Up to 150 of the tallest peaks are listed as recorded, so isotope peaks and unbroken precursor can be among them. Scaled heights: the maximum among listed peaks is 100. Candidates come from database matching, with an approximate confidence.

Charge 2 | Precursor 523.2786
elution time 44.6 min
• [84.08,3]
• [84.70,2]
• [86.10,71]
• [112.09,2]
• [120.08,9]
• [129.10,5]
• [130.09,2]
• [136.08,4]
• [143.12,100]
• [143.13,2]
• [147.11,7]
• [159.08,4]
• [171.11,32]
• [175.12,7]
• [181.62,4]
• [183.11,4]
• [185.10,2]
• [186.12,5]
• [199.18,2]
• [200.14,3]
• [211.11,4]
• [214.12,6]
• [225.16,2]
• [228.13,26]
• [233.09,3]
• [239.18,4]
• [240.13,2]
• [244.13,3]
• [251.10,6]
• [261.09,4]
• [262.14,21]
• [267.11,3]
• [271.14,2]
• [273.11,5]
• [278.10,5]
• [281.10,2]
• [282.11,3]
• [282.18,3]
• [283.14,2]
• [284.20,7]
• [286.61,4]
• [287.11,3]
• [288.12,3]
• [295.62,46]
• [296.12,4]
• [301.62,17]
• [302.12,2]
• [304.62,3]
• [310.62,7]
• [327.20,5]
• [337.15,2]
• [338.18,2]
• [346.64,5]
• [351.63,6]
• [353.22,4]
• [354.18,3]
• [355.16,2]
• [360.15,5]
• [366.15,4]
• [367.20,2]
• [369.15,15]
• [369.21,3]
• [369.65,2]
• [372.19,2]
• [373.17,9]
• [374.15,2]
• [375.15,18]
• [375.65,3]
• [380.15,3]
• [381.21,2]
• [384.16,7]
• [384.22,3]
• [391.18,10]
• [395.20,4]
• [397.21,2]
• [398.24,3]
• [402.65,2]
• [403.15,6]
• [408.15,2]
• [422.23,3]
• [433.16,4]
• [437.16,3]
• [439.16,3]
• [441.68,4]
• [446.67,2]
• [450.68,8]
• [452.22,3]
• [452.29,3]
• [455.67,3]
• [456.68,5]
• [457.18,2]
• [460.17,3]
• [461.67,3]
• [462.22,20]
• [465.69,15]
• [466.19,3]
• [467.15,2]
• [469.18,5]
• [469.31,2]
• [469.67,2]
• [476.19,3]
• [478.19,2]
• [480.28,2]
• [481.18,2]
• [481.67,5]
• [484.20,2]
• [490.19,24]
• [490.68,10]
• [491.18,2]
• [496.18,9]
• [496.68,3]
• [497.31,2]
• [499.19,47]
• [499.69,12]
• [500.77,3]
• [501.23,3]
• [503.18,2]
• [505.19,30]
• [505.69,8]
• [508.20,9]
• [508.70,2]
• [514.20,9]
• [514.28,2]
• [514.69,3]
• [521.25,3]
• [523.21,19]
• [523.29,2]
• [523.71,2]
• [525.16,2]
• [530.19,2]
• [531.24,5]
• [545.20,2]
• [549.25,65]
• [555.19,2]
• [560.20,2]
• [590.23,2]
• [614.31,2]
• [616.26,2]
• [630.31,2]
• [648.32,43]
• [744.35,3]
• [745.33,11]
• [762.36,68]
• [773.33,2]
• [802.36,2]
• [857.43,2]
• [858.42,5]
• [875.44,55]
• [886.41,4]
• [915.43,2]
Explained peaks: 84.08 [imm(K-NH3)], 86.10 [imm(L/I)], 129.10 [y1-H2O], 130.09 [y1-NH3], 143.12 [a2], 147.11 [y1], 159.08 [internal-SA], 171.11 [b2], 186.12 [internal-NV-CO], 200.14 [internal-LN-CO], 214.12 [internal-NV], 228.13 [internal-LN], 244.13 [y2-H2O], 262.14 [y2], 284.20 [b3], 288.12 [internal-SAE], 327.20 [internal-LNV], 372.19 [internal-NVSA], 373.17 [y3-H2O], 381.21 [b4-NH3], 391.18 [y3], 398.24 [b4], 403.15 [internal-SAED], 462.22 [y4], 469.31 [a5], 480.28 [b5-NH3], 497.31 [b5], 514.28 [parent-H2O 2+], 531.24 [y5-H2O], 549.25 [y5], 630.31 [y6-H2O], 648.32 [y6], 744.35 [y7-H2O], 745.33 [y7-NH3], 762.36 [y7], 857.43 [y8-H2O], 858.42 [y8-NH3], 875.44 [y8]
Peptide matches:
* GILNVSAEDK (high)
PTMs: none
Formula: C44H76N12O17
Precursor mass error: -2.4 ppm
Cleavages seen: 8 of 9
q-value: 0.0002
Specificity: one end was not made by the enzyme
Order not shown by the fragments: G1-I2

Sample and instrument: The specimen is from Arabidopsis thaliana. Sample conditions: genotype: DCS2 overexpression (YFP tag); treatment: immunoprecipitation bait DCS2 (YFP tag). Enzyme: trypsin. The measurements used Orbitrap Fusion as the mass spectrometer and HCD for fragmentation.